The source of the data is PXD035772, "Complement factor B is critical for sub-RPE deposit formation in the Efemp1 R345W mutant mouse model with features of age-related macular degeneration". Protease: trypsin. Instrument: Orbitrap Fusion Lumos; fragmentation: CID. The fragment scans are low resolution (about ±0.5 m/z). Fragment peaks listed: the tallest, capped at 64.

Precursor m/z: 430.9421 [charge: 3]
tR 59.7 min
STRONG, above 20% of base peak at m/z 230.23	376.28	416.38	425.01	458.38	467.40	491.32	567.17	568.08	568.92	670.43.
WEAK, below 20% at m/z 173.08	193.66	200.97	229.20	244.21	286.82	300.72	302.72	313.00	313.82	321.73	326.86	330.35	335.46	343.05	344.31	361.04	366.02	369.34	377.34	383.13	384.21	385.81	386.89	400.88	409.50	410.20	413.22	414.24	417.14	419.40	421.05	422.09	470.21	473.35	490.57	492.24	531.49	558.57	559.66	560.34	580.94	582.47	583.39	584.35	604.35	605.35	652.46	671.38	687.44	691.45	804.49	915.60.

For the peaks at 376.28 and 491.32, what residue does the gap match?
Here the gap is 115.04, a match for aspartate (D) with its residue mass of 115.03.

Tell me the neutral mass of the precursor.
The expression (m/z − 1.00728) × 3 evaluates to 1289.804 Da.

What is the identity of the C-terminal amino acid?
Lysine (K)

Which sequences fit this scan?
(tmt)-RTLSIDK(tmt)
Confidence: 0.85
Alternatives: (tmt)-RTISLDK(tmt) [0.10]

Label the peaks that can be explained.
| m/z | ion |
|---|---|
| 344.31 | b(4)^2 |
| 376.28 | y(1) |
| 377.34 | y(1) isotope |
| 400.88 | b(5)^2 |
| 425.01 | p-18^3 |
| 458.38 | b(6)^2 |
| 470.21 | b(2)-17 |
| 473.35 | y(2)-18 |
| 491.32 | y(2) |
| 492.24 | y(2) isotope |
| 582.47 | b(3)-18 |
| 583.39 | b(3)-17 |
| 584.35 | b(3)-17 isotope |
| 604.35 | y(3) |
| 605.35 | y(3) isotope |
| 670.43 | b(4)-17 |
| 671.38 | b(4)-17 isotope |
| 687.44 | b(4) |
| 691.45 | y(4) |
| 804.49 | y(5) |
| 915.60 | b(6) |

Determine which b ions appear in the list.
b4, b5 and b6.

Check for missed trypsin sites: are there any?
1, after R1.

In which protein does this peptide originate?
ATP-dependent 6-phosphofructokinase, liver type (Pfkl, P12382), residues 772 to 778 (shared; other genes: 1).